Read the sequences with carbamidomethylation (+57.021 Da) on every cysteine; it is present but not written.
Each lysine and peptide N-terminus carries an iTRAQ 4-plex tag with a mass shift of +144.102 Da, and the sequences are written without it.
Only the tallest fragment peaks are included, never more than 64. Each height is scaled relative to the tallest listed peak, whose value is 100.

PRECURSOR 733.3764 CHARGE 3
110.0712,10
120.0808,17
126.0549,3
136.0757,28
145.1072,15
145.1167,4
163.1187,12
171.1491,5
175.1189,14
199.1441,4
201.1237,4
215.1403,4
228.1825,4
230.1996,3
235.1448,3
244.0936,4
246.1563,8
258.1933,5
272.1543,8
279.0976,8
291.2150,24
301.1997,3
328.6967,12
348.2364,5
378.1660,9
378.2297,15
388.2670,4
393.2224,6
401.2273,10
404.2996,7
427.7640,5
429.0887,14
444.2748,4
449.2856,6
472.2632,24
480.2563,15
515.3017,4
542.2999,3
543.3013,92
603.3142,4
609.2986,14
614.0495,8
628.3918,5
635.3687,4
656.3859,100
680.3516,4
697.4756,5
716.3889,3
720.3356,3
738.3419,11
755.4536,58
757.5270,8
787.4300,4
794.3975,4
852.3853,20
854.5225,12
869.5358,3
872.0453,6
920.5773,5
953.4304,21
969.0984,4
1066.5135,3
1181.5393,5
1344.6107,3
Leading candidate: GAQAAIVVYDITNEESFAR
Match probability: 0.99
Modifications: only the fixed ones
Chemical formula: C94[13C]3H152N25[15N]O32
Calculated mass: 2197.1137 Da
Error: -2.9 ppm
Intensity explained: 68%
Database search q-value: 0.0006
Ions assigned: [(175.12, "y(1)"), (246.16, "y(2)"), (393.22, "y(3)"), (480.26, "y(4)"), (609.30, "y(5)"), (738.34, "y(6)"), (852.39, "y(7)"), (953.43, "y(8)"), (1066.51, "y(9)"), (1181.54, "y(10)"), (1344.61, "y(11)"), (401.23, "b(3)"), (472.26, "b(4)"), (543.30, "b(5)"), (656.39, "b(6)"), (755.45, "b(7)"), (854.52, "b(8)"), (720.34, "y(6)-H2O"), (628.39, "a(6)"), (171.15, "internal VV-CO"), (199.14, "internal VV"), (215.14, "internal IT"), (244.09, "internal NE"), (279.10, "internal YD"), (378.17, "internal VYD"), (120.08, "F immonium"), (136.08, "Y immonium")]

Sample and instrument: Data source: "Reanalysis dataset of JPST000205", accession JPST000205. The origin of the sample is Homo sapiens. The sample: strain: HCT116; material: cells; health: colorectal cancer; itraq mix: metastatic clone (116, 117) vs non-metastatic parent clone (114, 115). The digesting enzyme was trypsin. Run on LTQ Orbitrap Velos.